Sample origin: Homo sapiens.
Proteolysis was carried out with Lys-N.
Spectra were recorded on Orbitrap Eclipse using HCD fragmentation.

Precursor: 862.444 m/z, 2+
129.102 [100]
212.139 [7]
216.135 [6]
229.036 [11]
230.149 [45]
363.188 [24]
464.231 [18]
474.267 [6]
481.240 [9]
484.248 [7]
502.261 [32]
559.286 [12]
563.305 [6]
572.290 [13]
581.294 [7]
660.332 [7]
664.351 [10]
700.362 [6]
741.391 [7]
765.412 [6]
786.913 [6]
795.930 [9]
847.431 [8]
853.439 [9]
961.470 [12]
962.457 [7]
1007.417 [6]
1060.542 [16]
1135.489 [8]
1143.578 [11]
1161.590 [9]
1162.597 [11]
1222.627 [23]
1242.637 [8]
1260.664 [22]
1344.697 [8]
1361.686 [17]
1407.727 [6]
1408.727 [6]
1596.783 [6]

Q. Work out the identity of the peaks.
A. 363.188: y3 | 464.231: y4 | 563.305: y5 | 664.351: y6 | 1222.627: y11 | 1407.727: y14 | 216.135: b2 | 502.261: b6 | 700.362: b8 | 847.431: b9 | 961.470: b10 | 481.240: b10^2 | 1060.542: b11 | 1161.590: b12 | 581.294: b12^2 | 1260.664: b13 | 1361.686: b14 | 795.930: b16^2 | 484.248: b6-H2O | 1143.578: b12-H2O | 572.290: b12-H2O^2 | 1242.637: b13-H2O | 1344.697: b14-NH3 | 786.913: b16-H2O^2 | 474.267: a6 | 853.439: parent-H2O^2 | 212.139: internal TK-H2O | 230.149: internal TK | 559.286: internal PTFNV | 660.332: internal PTFNVT | 1162.597: b12+i | 1408.727: y14+i

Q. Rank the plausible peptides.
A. KSTGGAPTFNVTVTKTD
Assignment confidence: 0.99